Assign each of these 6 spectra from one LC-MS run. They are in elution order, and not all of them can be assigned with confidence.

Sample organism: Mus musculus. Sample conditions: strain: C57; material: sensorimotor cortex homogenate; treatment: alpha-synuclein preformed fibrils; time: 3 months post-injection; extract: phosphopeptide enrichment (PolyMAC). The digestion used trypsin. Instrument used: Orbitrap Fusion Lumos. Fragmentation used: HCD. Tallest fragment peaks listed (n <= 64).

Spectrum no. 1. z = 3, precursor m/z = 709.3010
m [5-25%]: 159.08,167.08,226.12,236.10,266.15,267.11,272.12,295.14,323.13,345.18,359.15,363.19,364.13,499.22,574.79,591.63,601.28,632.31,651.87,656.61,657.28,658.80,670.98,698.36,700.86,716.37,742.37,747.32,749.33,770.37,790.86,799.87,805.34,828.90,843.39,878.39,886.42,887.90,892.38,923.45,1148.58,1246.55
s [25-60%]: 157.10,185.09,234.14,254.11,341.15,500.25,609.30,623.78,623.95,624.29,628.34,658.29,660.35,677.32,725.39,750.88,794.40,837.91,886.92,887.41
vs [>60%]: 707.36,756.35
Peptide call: GTPSSSPVS(ph)PQES(ph)PKHESK
Match confidence: 99%
Peak identities:
159.08,b(2)
234.14,y(2)
254.11,int(PSS-H2O)
272.12,int(PSS)
345.18,y(3)-H2O
359.15,int(PSSS)
363.19,y(3)
364.13,int(PVS(ph))
499.22,b(6)-H2O
500.25,y(4)
574.79,y(10)-H3PO4(2+)
623.78,y(10)(2+)
628.34,y(5)
656.61,y(17)(3+)
658.29,y(11)-H3PO4(2+)
725.39,y(6)
756.35,y(13)-H3PO4(2+)
799.87,y(14)-H3PO4(2+)
805.34,y(13)(2+)
843.39,y(15)-H3PO4(2+)
892.38,y(7)
923.45,y(8)-H3PO4
1148.58,y(10)-H3PO4
1246.55,y(10)

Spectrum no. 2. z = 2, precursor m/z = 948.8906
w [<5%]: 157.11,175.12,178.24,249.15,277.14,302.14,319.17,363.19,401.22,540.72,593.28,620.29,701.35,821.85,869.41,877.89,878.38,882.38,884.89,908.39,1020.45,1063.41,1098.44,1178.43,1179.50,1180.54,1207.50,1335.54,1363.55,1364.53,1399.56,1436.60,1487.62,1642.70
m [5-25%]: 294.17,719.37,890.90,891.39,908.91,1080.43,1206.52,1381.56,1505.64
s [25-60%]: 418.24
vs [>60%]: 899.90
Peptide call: RHS(ph)TEGEEGDVSDVGSR
Match confidence: 98%
Peak identities:
157.11,y(1)-H2O
175.12,y(1)
277.14,b(2)-NH3
294.17,b(2)
302.14,y(3)-NH3
319.17,y(3)
363.19,b(3)-H3PO4
401.22,y(4)-NH3
418.24,y(4)
540.72,b(10)-H3PO4(2+)
593.28,b(5)-H3PO4
701.35,y(7)-H2O
719.37,y(7)
821.85,y(16)-H3PO4(2+)
899.90,p-H3PO4(2+)
908.39,b(8)-H3PO4
1020.45,y(10)
1080.43,b(10)-H3PO4
1178.43,b(10)
1179.50,b(11)-H3PO4
1206.52,y(12)
1335.54,y(13)
1364.53,b(12)
1381.56,b(13)-H3PO4
1436.60,y(14)
1505.64,y(15)-H3PO4
1642.70,y(16)-H3PO4

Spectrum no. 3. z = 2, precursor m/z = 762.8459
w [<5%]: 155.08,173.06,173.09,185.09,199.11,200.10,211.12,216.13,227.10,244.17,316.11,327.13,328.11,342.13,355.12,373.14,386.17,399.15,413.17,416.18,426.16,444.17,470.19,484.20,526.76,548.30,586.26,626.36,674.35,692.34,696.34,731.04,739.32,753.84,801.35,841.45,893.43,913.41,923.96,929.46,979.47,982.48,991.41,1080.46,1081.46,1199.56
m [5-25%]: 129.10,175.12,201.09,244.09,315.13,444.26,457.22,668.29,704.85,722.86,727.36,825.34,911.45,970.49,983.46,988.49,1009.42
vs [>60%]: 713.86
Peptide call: ARNDESQLS(ph)PATR
Match confidence: 99%
Peak identities:
155.08,int(AT-H2O)
173.09,int(AT)
175.12,y(1)
211.12,b(2)-NH3
444.26,y(4)
457.22,b(4)
586.26,b(5)
626.36,y(6)-H3PO4
713.86,p-H3PO4(2+)
753.84,p-H2O(2+)
801.35,b(7)
841.45,y(8)-H3PO4
970.49,y(9)-H3PO4
983.46,b(9)-H3PO4
1199.56,y(11)-H3PO4

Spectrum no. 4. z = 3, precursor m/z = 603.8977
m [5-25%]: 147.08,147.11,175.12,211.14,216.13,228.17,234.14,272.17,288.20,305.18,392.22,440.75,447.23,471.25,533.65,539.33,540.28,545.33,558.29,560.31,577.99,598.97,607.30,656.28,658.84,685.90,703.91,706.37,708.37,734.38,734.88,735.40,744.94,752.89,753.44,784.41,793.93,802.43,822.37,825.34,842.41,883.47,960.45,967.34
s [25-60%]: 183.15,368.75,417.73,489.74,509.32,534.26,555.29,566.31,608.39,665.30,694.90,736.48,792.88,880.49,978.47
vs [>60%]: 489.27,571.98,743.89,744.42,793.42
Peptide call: KDSLDDS(ph)GSC(cam)MSGSQR
Match confidence: 40%
Alternative assignments: KDS(ph)LDDSGSC(cam)MSGSQR 35%; KDSLDDSGS(ph)C(cam)MSGSQR 10%
Peak identities under the best match:
175.12,y(1)
216.13,a(2)
447.23,y(4)
534.26,y(5)
656.28,b(6)-H2O
665.30,y(6)
825.34,y(7)
967.34,b(9)-H2O

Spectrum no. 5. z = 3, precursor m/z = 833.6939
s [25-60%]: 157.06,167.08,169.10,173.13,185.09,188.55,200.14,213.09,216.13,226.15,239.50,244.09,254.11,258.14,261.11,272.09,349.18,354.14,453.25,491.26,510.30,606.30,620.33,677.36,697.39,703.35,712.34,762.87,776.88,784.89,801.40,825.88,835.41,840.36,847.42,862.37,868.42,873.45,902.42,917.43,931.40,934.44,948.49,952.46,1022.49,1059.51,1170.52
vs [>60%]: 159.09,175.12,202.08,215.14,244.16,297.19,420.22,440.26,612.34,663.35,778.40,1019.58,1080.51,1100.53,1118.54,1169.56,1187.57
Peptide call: SNSTETLSPAKS(ph)PSSS(ph)TGSIASSR
Match confidence: 60%
Alternative assignments: SNSTETLSPAKS(ph)PS(ph)SSTGSIASSR 15%; SNSTETLSPAKS(ph)PSS(ph)STGSIASSR 5%
Peak identities under the best match:
175.12,y(1)
202.08,b(2)
258.14,int(GSI)
261.11,a(3)
272.09,b(3)-NH3
297.19,int(PAK)
349.18,y(3)
420.22,y(4)
620.33,y(6)
677.36,y(7)
778.40,y(8)
840.36,y(16)(2+)
847.42,y(9)-H3PO4
917.43,b(9)
931.40,y(18)-H2O(2+)
934.44,y(10)-H3PO4
1118.54,y(12)-H3PO4

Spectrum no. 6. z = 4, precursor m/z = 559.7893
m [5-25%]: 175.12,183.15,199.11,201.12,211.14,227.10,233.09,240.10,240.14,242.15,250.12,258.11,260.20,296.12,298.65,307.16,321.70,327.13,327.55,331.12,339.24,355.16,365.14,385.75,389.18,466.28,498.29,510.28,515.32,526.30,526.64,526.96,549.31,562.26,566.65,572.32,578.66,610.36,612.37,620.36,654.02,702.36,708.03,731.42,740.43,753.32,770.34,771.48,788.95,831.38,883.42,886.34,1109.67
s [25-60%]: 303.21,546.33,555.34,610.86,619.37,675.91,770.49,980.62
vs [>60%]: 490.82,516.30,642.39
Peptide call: NYKSS(ph)PEIQEPIKPLEKR
Match confidence: 75%
Alternative assignments: NYKS(ph)SPEIQEPIKPLEKR 25%
Peak identities under the best match:
175.12,y(1)
183.15,int(PI-CO)
199.11,int(PE-CO)
211.14,int(PI)
227.10,int(PE)
240.10,int(QE-H2O)
242.15,int(IQ)
250.12,a(2)
258.11,int(QE)
303.21,y(2)
321.70,y(5)(2+)
327.55,y(8)(3+)
339.24,int(PIK)
355.16,int(QEP)
385.75,y(6)(2+)
389.18,b(3)-NH3
490.82,y(8)(2+)
526.30,y(13)(3+)
526.64,y(13)(3+) 13C
546.33,y(9)-H2O(2+)
555.34,y(9)(2+)
562.26,b(5)-H3PO4
610.36,y(10)-H2O(2+)
610.86,y(10)-NH3(2+)
619.37,y(10)(2+)
642.39,y(5)
675.91,y(11)(2+)
708.03,y(17)(3+)
731.42,y(12)-H2O(2+)
740.43,y(12)(2+)
770.49,y(6)
788.95,y(13)(2+)
886.34,b(7)
980.62,y(8)
1109.67,y(9)